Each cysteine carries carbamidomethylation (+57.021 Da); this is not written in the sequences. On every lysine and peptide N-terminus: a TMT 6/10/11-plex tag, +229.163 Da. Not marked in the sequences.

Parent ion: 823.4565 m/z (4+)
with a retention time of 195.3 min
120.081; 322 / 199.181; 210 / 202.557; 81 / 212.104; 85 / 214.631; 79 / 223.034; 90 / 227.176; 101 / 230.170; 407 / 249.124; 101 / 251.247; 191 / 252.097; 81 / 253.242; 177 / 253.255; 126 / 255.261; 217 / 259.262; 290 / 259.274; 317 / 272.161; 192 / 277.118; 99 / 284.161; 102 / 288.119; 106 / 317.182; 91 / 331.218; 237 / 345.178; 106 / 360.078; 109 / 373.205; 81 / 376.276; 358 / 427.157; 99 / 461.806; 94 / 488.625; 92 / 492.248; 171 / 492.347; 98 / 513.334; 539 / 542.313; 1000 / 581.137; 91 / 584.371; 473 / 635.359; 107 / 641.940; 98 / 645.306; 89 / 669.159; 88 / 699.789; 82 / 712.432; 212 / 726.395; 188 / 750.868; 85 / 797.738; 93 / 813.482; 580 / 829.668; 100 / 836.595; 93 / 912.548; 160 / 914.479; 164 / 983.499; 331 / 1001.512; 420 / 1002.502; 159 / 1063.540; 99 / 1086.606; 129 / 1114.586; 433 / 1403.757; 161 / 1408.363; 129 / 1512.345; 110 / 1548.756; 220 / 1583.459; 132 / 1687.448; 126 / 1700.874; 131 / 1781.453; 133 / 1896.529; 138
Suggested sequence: TPNPSSTSLFETGLLISSGLFVTQAHK, firm
Modified residues: only the fixed ones; Formula: C143[13C]8H242N34[15N]2O45; Precursor error: +0.2 ppm; Intensity explained: 58%; Bond coverage: 12 of 26
Explained peaks:
b3 542.313
y5 813.482
y2 513.334
y3 584.371
b9 1114.586
b8 1001.512
whole tag 230.170
y1 376.276
b8-H2O 983.499
immonium F 120.081
b1 331.218
y4 712.432
internal LL-CO 199.181
internal TGL 272.161
b5 726.395
b7 914.479
y6 912.548
a9 1086.606
internal ISSG 345.178
internal ETG 288.119
internal LL 227.176
internal FE-CO 249.124
internal FE 277.118
internal PN 212.104

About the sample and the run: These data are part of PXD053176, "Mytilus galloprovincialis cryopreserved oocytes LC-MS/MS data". Material from Mytilus galloprovincialis was analysed. Conditions of this sample: material: oocytes; multiplexed conditions: seawater control, DMSO 1.5 M, ethylene glycol 1.5 M, each cryoprotectant with flash freezing or monitored slow freezing; fraction: 8. The proteins underwent trypsin digestion. Analysis was carried out on LTQ Orbitrap Elite.